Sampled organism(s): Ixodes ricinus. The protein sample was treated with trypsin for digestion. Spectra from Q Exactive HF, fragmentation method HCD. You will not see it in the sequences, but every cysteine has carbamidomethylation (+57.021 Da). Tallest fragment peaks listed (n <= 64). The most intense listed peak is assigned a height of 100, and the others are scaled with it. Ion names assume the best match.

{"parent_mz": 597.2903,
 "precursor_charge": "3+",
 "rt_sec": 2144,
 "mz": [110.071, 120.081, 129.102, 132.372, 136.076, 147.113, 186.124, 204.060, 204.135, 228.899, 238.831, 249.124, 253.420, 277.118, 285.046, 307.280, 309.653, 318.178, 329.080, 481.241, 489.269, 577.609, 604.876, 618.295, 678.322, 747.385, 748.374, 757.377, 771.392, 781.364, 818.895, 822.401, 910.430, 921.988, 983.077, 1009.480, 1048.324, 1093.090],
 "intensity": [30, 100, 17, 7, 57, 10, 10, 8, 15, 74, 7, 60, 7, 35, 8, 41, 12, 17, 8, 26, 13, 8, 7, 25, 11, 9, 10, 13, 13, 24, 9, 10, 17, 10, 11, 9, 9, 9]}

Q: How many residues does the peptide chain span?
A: The peptide is 15 residues long.

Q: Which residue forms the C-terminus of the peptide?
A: K (lysine).

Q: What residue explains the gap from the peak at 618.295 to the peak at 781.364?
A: The separation is 163.069, consistent with tyrosine (Y) at residue mass 163.063.

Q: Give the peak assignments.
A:
  147.113 y1
  204.135 y2
  318.178 y3
  481.241 y4
  618.295 y5
  309.653 y5++
  781.364 y6
  910.430 b8
  129.102 y1-H2O
  186.124 y2-H2O
  249.124 internal-FE-CO
  277.118 internal-FE
  110.071 imm(H)
  120.081 imm(F)
  136.076 imm(Y)

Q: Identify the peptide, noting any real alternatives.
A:
1. AFEVGKDYVYHYNGK: firm, 99%

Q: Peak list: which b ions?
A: b8.

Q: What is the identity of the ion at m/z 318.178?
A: Assignment for m/z 318.178: y3, i.e. the last 3 residues (NGK), charge 1+.

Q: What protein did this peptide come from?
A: Putative vitellogenin (A0A6B0VFW3), residues 17 to 31 (other genes whose proteins hold it: 7).